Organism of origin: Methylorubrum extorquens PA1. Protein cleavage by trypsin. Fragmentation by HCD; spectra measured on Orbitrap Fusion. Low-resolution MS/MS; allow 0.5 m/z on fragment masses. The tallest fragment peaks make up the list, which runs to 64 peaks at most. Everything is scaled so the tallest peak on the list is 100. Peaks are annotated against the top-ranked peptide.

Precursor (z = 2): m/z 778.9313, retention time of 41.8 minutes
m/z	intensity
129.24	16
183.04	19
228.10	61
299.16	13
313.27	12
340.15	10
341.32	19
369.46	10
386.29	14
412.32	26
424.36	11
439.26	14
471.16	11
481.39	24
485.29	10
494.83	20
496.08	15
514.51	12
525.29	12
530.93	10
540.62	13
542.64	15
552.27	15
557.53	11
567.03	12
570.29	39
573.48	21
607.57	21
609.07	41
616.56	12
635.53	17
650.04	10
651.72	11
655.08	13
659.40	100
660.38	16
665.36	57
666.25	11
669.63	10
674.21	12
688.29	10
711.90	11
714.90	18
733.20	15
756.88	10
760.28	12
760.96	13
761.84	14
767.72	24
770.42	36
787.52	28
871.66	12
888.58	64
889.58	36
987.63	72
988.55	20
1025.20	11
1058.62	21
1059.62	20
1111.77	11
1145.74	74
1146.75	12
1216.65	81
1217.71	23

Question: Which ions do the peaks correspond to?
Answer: [(659.40, "y5"), (787.52, "y6"), (888.58, "y7"), (987.63, "y8"), (1058.62, "y9"), (1145.74, "y10"), (573.48, "y10++"), (1216.65, "y11"), (609.07, "y11++"), (665.36, "y12++"), (129.24, "b2"), (228.10, "b3"), (341.32, "b4"), (412.32, "b5"), (570.29, "b7"), (481.39, "b6-H2O"), (313.27, "a4"), (660.38, "y5 isotope"), (889.58, "y7 isotope"), (988.55, "y8 isotope"), (1146.75, "y10 isotope"), (1217.71, "y11 isotope")]

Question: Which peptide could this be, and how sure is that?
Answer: GAVIASAVTKPSNWR
Confidence: secure, 99%

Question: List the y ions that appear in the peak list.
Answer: y5, y6, y7, y8, y9, y10, y11 and y12.

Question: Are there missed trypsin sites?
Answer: No site was missed.

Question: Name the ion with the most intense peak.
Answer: m/z 659.40 is assigned as y5, that is, the last 5 residues (PSNWR), charge 1+.